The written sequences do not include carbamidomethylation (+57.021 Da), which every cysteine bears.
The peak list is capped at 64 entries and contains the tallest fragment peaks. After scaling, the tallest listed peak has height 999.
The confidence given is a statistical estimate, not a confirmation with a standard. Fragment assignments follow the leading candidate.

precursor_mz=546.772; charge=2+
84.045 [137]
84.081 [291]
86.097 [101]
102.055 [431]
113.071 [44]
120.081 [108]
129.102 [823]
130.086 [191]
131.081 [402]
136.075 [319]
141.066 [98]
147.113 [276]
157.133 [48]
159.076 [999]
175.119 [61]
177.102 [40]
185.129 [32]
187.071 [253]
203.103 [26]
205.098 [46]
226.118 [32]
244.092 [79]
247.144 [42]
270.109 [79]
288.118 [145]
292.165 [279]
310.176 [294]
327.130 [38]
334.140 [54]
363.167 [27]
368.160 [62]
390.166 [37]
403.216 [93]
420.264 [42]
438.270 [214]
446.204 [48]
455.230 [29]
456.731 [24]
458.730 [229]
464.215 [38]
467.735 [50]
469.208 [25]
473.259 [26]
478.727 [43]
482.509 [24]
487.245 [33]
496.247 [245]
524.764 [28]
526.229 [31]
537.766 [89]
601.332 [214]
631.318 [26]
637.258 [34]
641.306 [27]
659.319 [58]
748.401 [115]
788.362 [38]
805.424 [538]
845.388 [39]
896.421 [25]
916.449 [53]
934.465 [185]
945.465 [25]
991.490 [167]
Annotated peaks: imm(E-H2O) 84.045, imm(K-NH3) 84.081, imm(E) 102.055, imm(F) 120.081, y1-H2O 129.102, y1-NH3 130.086, a2 131.081, imm(Y) 136.075, b2-H2O 141.066, y1 147.113, b2 159.076, int GF-CO 177.102, int GE 187.071, int GF 205.098, int GEG 244.092, b3-H2O 270.109, b3 288.118, y2-H2O 292.165, y2 310.176, b4-H2O 327.130, int EGF 334.140, int GFY 368.160, y6++ 403.216, y3 438.270, int YKY 455.230, y7-H2O++ 458.730, y7++ 467.735, y8-H2O++ 487.245, y8++ 496.247, prec-H2O++ 537.766, y4 601.332, b6-H2O 637.258, y5 748.401, y6 805.424, y7-H2O 916.449, y7 934.465, y8 991.490
Sequence: TGEGFYKYK
Match probability: 0.99
PTMs: none | Theoretical neutral mass: 1091.5288 Da | Backbone bonds with an ion: 8 of 8 | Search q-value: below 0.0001 | Measured neutral mass: 1091.529 Da | Order taken from the database: none

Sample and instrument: Species in the dataset: Homo sapiens and Mus musculus. Digestion: trypsin. Measured on Q Exactive.